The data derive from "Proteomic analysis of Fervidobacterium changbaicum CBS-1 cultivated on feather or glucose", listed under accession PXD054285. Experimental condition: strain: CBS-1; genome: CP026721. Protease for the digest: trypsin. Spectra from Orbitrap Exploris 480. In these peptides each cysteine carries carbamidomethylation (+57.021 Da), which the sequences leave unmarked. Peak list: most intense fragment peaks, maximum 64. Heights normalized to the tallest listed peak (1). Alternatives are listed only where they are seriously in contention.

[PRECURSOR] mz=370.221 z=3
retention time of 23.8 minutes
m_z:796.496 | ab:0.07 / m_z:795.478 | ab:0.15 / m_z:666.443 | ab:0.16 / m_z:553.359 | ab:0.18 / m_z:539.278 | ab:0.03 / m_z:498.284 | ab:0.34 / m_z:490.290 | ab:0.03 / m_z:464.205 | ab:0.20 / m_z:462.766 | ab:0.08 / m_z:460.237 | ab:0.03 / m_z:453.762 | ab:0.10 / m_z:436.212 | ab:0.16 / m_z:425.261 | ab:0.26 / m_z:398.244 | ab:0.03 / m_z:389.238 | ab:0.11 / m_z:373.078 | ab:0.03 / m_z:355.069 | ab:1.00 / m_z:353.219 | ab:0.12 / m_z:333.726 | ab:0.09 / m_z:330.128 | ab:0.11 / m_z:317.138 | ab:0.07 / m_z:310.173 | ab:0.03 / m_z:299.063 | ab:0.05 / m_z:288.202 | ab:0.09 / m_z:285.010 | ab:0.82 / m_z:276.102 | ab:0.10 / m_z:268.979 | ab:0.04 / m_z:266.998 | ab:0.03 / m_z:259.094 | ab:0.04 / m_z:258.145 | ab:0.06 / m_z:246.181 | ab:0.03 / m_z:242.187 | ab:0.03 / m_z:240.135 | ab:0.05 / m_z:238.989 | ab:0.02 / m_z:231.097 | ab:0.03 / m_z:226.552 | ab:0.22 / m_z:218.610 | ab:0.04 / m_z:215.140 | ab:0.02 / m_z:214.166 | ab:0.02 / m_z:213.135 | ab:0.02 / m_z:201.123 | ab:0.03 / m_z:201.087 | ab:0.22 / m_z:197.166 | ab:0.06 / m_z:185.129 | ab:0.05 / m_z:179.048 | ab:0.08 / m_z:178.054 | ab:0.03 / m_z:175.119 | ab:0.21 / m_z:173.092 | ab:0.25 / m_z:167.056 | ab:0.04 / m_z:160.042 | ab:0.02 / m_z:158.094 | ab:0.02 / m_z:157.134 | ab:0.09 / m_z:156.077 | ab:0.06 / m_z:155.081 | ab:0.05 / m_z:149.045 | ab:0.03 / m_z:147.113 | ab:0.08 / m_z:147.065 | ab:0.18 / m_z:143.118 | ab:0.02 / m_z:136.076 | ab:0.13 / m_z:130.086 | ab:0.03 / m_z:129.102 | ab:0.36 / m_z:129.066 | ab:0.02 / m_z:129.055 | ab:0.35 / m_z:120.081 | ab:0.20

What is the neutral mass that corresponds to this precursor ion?
1107.641 Da; that is (m/z − 1.00728) times 3.

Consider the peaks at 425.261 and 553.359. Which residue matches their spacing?
Observed 128.098, residue mass 128.095, matched to lysine (K).

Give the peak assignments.
y1+ +R = 175.119 | y2+ +L = 288.202 | y3+ +H = 425.261 | y3++ = 213.135 | y4+ +K = 553.359 | y5+ +L = 666.443 | y5++ = 333.726 | y6+ +E = 795.478 | y6++ = 398.244 | y7++ +E = 462.766 | y8++ +A = 498.284 | b2+ +IA = 185.129 | y1-NH3+ = 158.094 | y6-H2O++ = 389.238 | y7-H2O++ = 453.762 | a2+ = 157.134 | internal-AEE = 330.128

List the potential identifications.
{"IAEELKHLR": "99%"}

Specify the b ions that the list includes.
b2.

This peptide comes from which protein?
Ribosome-recycling factor (frr, A0ABX5QU71), residues 20 to 28.